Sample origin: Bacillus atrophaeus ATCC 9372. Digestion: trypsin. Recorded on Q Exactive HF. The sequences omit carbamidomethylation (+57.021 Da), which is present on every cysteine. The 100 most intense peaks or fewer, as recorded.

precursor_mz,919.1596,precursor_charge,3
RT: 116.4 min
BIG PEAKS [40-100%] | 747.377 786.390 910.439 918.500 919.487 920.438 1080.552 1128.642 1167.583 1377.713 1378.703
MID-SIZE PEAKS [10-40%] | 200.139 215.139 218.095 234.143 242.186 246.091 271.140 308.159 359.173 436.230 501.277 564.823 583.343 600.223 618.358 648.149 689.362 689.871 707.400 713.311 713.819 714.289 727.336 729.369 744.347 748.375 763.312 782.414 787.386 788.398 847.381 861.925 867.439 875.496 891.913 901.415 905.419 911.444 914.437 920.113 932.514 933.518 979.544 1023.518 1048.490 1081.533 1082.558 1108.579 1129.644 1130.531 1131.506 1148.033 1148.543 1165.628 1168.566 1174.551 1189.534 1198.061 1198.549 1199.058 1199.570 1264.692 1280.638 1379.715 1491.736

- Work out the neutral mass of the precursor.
  Computed: 2754.457 Da. Method: (m/z − 1.00728) × 3.

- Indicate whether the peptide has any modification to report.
  No, nothing to report.

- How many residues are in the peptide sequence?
  25 residues in total.

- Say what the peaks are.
  436.230 (y3) | 747.377 (y6) | 910.439 (y7) | 1023.518 (y8) | 1080.552 (y9) | 1167.583 (y10) | 1280.638 (y11) | 1377.713 (y12) | 689.362 (y12++) | 1491.736 (y13) | 271.140 (b3) | 583.343 (b6) | 979.544 (b10) | 1165.628 (b11) | 1264.692 (b12) | 689.871 (b13++) | 729.369 (y6-H2O) | 748.375 (y6 13C) | 911.444 (y7 13C)

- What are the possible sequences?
  - NGVLKAPIEGWVNPLSGLYPVDFNR, probability 0.99

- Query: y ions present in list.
  y3, y6, y7, y8, y9, y10, y11, y12 and y13.

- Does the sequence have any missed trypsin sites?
  Count: 1. Location: after K5.

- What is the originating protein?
  Inner spore coat protein (BATR1942_18400, A0ABM5M311), residues 227 to 251.